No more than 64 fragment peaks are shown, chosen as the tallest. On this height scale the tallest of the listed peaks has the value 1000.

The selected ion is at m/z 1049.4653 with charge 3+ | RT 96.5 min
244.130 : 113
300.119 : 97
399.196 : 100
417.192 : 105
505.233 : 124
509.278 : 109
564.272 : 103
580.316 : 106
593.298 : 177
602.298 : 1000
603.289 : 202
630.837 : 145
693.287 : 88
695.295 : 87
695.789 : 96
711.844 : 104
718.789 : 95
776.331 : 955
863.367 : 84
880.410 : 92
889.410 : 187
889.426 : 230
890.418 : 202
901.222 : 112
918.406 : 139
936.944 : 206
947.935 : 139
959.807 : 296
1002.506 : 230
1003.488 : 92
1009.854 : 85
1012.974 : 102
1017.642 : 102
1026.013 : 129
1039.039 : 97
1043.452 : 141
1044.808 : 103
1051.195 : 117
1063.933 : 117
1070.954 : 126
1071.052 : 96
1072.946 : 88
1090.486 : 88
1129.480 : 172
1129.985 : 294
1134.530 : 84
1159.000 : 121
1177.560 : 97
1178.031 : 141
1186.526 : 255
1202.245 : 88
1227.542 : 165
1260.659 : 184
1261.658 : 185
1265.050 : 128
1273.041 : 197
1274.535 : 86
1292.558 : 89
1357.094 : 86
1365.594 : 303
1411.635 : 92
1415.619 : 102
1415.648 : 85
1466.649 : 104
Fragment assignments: {"y4": 505.233, "y5 +P": 602.298, "y6 +C(pam)": 776.331, "y7 +L": 889.426, "y8 +L": 1002.506, "y15(2+)": 947.935, "y20(2+)": 1227.542, "y22(2+) +FE": 1365.594, "b4": 417.192, "b5 +F": 564.272, "b18(2+)": 1072.946, "b19(2+) +L": 1129.480, "b21(2+) +LC(pam)": 1273.041, "y22-17(2+)": 1357.094, "b3-18": 300.119, "b18-18(2+)": 1063.933, "precursor-18(3+)": 1043.452, "b19(2+) isotope": 1129.985}
Potential peptides: {"ESTVFEDLSDEAERDEYELLC(pam)PDNTR": "90%"}
Modifications: propionamide on C21
Formula: C131H200N34O54S
Error: +2.3 ppm
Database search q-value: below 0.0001
Protein: Lactotransferrin (LTF, P02788)
Location: 230-255

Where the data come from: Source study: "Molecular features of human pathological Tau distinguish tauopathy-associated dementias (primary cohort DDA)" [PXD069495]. Source species: Homo sapiens. Conditions of this sample: material: cerebral cortex; clinical group: Alzheimer disease; extract: sarkosyl-insoluble fraction. Protease: trypsin. Acquisition was done on timsTOF Pro.